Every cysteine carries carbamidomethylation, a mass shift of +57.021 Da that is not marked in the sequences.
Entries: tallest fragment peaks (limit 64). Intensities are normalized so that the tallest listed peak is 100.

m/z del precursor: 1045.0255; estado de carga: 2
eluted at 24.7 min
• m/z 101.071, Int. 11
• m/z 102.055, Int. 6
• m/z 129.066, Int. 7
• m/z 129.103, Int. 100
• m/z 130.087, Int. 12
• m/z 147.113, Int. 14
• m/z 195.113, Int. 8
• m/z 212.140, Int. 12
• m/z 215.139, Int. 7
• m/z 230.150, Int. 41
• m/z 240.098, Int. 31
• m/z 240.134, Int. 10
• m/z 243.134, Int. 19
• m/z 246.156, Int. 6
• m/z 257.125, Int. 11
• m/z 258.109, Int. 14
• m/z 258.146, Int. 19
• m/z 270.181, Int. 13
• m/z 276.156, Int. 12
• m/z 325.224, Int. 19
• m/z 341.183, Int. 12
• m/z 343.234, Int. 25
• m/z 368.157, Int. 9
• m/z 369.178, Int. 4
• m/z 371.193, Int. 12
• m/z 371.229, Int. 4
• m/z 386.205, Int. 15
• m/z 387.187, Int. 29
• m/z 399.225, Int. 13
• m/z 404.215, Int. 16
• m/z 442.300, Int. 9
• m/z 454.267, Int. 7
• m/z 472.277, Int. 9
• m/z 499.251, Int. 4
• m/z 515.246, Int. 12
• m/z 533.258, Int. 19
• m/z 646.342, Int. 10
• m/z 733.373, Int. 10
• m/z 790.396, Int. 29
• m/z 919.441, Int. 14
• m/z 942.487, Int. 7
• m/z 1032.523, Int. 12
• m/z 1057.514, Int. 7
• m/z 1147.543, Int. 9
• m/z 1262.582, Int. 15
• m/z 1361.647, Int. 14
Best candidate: TKLEQQVDDLEGSLEQEK (firm, 99%)
Chemical formula: C87H145N23O36; Precursor error: +6.8 ppm; Matched intensity: 87%; Bonds covered: 15 of 17
Marked peaks: 101.071 (immonium Q) | 102.055 (immonium E) | 129.103 (y1-H2O) | 130.087 (y1-NH3) | 147.113 (y1) | 212.140 (b2-H2O) | 215.139 (int LE-CO) | 230.150 (b2) | 240.098 (int EQ-H2O) | 243.134 (int LE) | 257.125 (int QQ) | 258.109 (int EQ) | 258.146 (y2-H2O) | 276.156 (y2) | 325.224 (b3-H2O) | 343.234 (b3) | 371.193 (int LEQ) | 371.229 (int KLE) | 386.205 (y3-H2O) | 387.187 (y3-NH3) | 404.215 (y3) | 454.267 (b4-H2O) | 472.277 (b4) | 499.251 (int LEQQ) | 515.246 (y4-H2O) | 533.258 (y4) | 646.342 (y5) | 733.373 (y6) | 790.396 (y7) | 919.441 (y8) | 942.487 (b8) | 1032.523 (y9) | 1057.514 (b9) | 1147.543 (y10) | 1262.582 (y11) | 1361.647 (y12)

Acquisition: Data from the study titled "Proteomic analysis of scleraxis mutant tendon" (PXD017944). In terms of species, the sample is from Mus musculus. Sample details: material: plantaris tendon; genotype: scleraxis mutant; treatment: mechanical overload; time: 7 days overload; extract: 4 M guanidine-HCl soluble fraction. The digestion used trypsin. Data were collected on Q Exactive.